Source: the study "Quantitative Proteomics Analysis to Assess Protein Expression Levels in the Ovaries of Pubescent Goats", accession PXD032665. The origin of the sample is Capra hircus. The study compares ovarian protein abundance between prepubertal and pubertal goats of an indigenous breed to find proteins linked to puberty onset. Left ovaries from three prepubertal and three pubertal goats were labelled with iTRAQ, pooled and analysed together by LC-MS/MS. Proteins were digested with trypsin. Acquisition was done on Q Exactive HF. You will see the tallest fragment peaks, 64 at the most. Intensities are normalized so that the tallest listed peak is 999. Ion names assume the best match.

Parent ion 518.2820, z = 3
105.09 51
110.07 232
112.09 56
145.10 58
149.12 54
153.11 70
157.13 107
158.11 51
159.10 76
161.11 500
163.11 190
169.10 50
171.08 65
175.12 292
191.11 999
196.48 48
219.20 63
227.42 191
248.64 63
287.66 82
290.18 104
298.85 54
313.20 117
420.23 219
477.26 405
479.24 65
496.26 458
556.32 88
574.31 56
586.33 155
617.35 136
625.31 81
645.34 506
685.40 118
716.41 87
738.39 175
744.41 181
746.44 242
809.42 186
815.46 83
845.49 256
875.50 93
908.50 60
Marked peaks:
* 191.11 = y3-H2O 2+
* 645.34 = b4
* 496.26 = y4
* 477.26 = b2
* 175.12 = y1
* 110.07 = immonium H
* 420.23 = b1
* 809.42 = y7
* 744.41 = b5
* 738.39 = y6
* 617.35 = a4
* 815.46 = b6
* 625.31 = y5
* 479.24 = y4-NH3
* 248.64 = y4 2+
* 908.50 = y8
* 112.09 = immonium R-NH3
* 574.31 = b3
* 169.10 = internal PA
Suggested sequence: (+304.21)-DGPAVALEPSHR - 99%
Mods: an iTRAQ 8-plex tag on the N-terminus | Elemental formula: C60[13C]7H109N20[15N]O21 | Calculated mass: 1551.8312 Da | Explained intensity: 60% | Order taken from the database: P9-H11